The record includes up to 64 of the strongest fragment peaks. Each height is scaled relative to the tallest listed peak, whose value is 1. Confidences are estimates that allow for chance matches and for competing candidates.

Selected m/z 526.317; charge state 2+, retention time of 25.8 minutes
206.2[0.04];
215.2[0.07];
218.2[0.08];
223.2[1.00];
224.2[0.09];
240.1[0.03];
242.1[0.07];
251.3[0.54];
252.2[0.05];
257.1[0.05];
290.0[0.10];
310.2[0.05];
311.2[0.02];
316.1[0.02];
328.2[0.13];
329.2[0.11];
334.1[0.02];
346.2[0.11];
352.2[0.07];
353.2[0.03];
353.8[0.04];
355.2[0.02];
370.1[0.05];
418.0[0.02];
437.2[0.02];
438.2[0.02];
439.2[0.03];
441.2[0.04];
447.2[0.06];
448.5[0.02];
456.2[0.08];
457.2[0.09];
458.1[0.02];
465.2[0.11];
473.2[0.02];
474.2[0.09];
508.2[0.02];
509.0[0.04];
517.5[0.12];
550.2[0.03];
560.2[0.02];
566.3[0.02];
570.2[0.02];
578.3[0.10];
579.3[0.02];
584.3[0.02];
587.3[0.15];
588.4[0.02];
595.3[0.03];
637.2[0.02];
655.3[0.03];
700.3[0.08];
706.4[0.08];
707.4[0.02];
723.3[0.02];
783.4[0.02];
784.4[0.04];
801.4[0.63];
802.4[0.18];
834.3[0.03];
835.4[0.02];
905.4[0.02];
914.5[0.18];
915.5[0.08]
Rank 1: HITILQQAK (confidence 0.99)
Monoisotopic mass: 1050.6186 Da
Bond coverage: 7 of 8
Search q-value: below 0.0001
Stretches of unproven order: A8-K9
Ion assignments:
218.2 y2+
346.2 y3+
474.2 y4+
587.3 y5+
700.3 y6+
801.4 y7+
914.5 y8+
251.3 b2+
352.2 b3+
465.2 b4+
578.3 b5+
706.4 b6+
834.3 b7+
328.2 y3-H2O+
456.2 y4-H2O+
457.2 y4-NH3+
570.2 y5-NH3+
784.4 y7-NH3+
334.1 b3-H2O+
447.2 b4-H2O+
560.2 b5-H2O+
223.2 a2+
437.2 a4+
517.5 precursor-H2O++
458.1 y4-NH3+ isotope
579.3 b5+ isotope
588.4 y5+ isotope
707.4 b6+ isotope
802.4 y7+ isotope
835.4 b7+ isotope
915.5 y8+ isotope

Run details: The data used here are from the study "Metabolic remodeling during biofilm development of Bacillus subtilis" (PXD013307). Material from Bacillus subtilis subsp. subtilis NCIB 3610 = ATCC 6051 = DSM 10 was analysed. Sample details: strain: NCIB 3610; material: pellicle biofilm cells; time: 28 h. Proteins were subjected to digestion with trypsin. The data were collected using HCD fragmentation. Low-resolution MS/MS; allow 0.5 m/z on fragment masses.